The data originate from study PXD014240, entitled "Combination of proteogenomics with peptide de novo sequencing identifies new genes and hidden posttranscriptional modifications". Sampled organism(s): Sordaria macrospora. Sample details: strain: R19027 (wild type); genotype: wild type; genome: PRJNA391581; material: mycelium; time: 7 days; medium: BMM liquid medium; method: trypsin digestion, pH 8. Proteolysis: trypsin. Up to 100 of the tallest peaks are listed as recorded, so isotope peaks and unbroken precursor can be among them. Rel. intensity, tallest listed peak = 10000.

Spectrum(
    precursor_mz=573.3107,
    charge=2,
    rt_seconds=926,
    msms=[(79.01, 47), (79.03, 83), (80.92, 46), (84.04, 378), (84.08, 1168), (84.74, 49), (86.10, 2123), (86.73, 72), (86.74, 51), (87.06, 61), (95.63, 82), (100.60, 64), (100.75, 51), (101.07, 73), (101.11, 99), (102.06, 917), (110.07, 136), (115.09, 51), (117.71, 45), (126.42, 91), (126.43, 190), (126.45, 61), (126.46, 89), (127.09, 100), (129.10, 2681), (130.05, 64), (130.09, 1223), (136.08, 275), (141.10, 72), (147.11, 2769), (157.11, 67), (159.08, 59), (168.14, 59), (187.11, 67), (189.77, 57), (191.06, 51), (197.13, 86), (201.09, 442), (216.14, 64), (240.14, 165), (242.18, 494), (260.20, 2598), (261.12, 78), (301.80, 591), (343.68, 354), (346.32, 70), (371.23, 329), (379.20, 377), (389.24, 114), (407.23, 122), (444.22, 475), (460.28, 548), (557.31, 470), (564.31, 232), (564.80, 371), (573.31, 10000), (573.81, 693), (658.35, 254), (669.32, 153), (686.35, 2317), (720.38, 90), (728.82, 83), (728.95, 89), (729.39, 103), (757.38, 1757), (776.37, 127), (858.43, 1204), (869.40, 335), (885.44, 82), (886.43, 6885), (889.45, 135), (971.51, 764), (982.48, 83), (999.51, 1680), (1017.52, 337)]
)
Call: RASELEAELK, probability 99%
Modifications: none
Calculated mass: 1144.6088 Da
Error: -1.7 ppm
Share of listed intensity explained: 91%
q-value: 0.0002
Protein: Kinesin motor domain-containing protein (SMACR_04212, A0A8S8ZIR7)
Precursor neutral mass: 1144.607 Da
Explained peaks: 84.04 [imm(E-H2O)], 84.08 [imm(K-NH3)], 86.10 [imm(L/I)], 101.11 [imm(K)], 102.06 [imm(E)], 129.10 [y1-H2O], 130.09 [y1-NH3], 147.11 [y1], 159.08 [int AS], 201.09 [int EA], 242.18 [y2-H2O], 260.20 [y2], 343.68 [b6(2+)], 371.23 [y3-H2O], 379.20 [b7(2+)], 389.24 [y3], 444.22 [b4], 460.28 [y4], 557.31 [b5], 564.31 [p-H2O(2+)], 564.80 [p-NH3(2+)], 573.31 [p(2+)], 573.81 [p(2+)+i], 658.35 [a6], 669.32 [b6-NH3], 686.35 [b6], 729.39 [a7], 757.38 [b7], 858.43 [a8], 869.40 [b8-NH3], 886.43 [b8], 971.51 [y9-H2O], 982.48 [b9-NH3], 999.51 [b9]